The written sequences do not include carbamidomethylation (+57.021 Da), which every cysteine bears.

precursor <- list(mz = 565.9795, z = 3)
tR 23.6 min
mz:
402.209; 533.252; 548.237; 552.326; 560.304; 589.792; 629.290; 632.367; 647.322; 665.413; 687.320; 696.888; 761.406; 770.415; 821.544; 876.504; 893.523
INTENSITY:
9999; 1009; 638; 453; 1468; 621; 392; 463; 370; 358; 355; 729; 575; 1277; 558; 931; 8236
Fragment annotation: 402.209: y6++; 893.523: b8; 560.304: parent-NH3+++; 770.415: y13++; 876.504: b8-NH3; 696.888: b12++; 548.237: y4; 761.406: b13++; 632.367: b11++; 552.326: b5; 665.413: b6; 687.320: y5-NH3
Peptide call: RPNIAIIDVRDEER [very strong]
Modifications: none
Elemental formula: C71H122N24O24
Calculated mass: 1694.9064 Da
Backbone bonds with an ion: 8 of 13
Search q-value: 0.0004
Precursor neutral mass: 1694.917 Da

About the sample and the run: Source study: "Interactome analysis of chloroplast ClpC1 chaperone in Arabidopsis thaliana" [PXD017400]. Taxonomy: Arabidopsis thaliana. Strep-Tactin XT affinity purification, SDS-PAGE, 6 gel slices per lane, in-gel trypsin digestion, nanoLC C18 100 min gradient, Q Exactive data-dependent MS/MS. Sample details: material: rosette leaf, StrepTactin affinity eluate. The proteins had been digested by trypsin. Acquired on Q Exactive.